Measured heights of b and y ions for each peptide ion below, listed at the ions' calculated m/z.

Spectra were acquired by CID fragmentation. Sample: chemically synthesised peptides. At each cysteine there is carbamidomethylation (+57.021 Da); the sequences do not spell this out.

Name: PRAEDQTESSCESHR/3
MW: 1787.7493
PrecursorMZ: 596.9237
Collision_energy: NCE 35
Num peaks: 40
175.12 4 y1
254.16 6 b2
264.63 2 y4++
285.14 6 b5++
312.18 13 y2
325.20 3 b3
344.65 21 y5++
349.17 9 b6++
388.16 14 y6++
399.21 47 y3
399.69 12 b7++
431.68 47 y7++
454.24 13 b4
464.21 27 b8++
496.20 9 y8++
507.73 16 b9++
528.25 44 y4
546.72 9 y9++
551.24 13 b10++
569.27 69 b5
610.75 21 y10++
631.26 5 b11++
668.27 7 y11++
688.28 51 y5
695.78 14 b12++
697.33 37 b6
732.79 3 y12++
739.30 12 b13++
768.30 7 y13++
775.32 63 y6
798.37 27 b7
807.83 27 b14++
846.36 5 y14++
862.35 100 y7
927.42 28 b8
991.39 24 y8
1014.45 8 b9
1092.44 5 y9
1101.48 2 b10
1390.55 1 b12

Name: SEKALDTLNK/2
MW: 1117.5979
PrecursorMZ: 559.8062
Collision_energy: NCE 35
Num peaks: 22
217.08 8 b2
261.16 17 y2
345.18 6 b3
352.20 2 y6++
373.19 12 b7++
374.24 9 y3
387.72 4 y7++
416.21 23 b4
429.73 8 b8++
451.77 100 y8++
475.29 63 y4
486.75 9 b9++
516.29 20 y9++
529.30 28 b5
590.31 28 y5
644.33 50 b6
703.40 49 y6
745.37 32 b7
774.44 81 y7
858.46 21 b8
902.53 21 y8
972.50 20 b9

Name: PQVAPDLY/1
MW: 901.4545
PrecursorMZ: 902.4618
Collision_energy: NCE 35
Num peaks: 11
295.17 4 y2
325.19 22 b3
396.22 73 b4
410.19 2 y3
493.28 6 b5
507.24 91 y4
578.28 54 y5
608.30 35 b6
677.35 13 y6
721.39 100 b7
805.41 2 y7

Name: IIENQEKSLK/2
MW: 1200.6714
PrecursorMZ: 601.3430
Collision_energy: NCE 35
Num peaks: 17
347.23 30 y3
356.22 17 b3
423.74 2 y7++
428.23 4 b7++
470.26 3 b4
475.32 4 y4
488.26 14 y8++
528.29 14 b9++
544.80 100 y9++
727.36 5 b6
732.43 2 y6
846.47 86 y7
855.46 38 b7
942.49 6 b8
975.51 7 y8
1055.57 50 b9
1088.59 3 y9

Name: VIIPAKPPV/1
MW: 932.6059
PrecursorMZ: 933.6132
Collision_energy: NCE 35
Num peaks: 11
312.19 46 y3
326.24 5 b3
423.30 6 b4
440.29 15 y4
494.33 28 b5
608.38 100 y6
622.43 42 b6
719.48 23 b7
721.46 15 y7
816.53 7 b8
834.54 4 y8

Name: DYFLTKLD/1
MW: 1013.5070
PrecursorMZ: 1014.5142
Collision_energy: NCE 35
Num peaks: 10
375.22 4 y3
426.17 19 b3
476.27 7 y4
539.25 12 b4
589.36 4 y5
640.30 30 b5
736.42 4 y6
768.39 12 b6
881.48 100 b7
899.49 21 y7

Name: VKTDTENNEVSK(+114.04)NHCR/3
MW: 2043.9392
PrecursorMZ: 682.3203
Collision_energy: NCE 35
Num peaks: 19
228.17 5 b2
329.22 1 b3
335.15 3 y2
444.25 1 b4
458.21 3 y6++
472.21 2 y3
507.75 4 y7++
586.25 4 y4
629.29 2 y9++
674.34 1 b6
750.83 4 y11++
801.36 16 y12++
855.91 2 b14++
858.87 19 y13++
902.42 2 b8
909.40 100 y14++
915.42 4 y6
1014.49 2 y7
1130.53 1 b10

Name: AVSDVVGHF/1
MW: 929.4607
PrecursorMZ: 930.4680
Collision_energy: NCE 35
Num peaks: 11
303.15 10 y2
360.17 22 y3
373.17 4 b4
459.24 23 y4
472.24 5 b5
558.30 14 y5
571.31 5 b6
628.33 6 b7
673.33 5 y6
760.36 19 y7
765.39 100 b8

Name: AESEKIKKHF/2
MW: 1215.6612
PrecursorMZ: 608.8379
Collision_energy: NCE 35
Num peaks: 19
201.09 4 b2
288.12 1 b3
303.15 56 y2
400.76 10 y6++
417.16 24 b4
431.24 6 y3
457.77 5 b8++
508.80 100 y8++
526.30 41 b9++
545.26 14 b5
559.34 10 y4
573.32 12 y9++
658.34 31 b6
672.42 24 y5
786.44 15 b7
800.51 4 y6
914.53 41 b8
929.56 2 y7
1051.59 10 b9

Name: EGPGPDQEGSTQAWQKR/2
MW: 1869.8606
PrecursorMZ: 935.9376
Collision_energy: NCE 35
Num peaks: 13
431.27 9 y3
617.35 14 y4
659.83 36 y11++
688.39 14 y5
765.87 23 y13++
816.45 9 y6
842.91 100 y15++
871.42 64 y16++
917.50 36 y7
1004.53 5 y8
1061.55 41 y9
1190.59 14 y10
1318.65 36 y11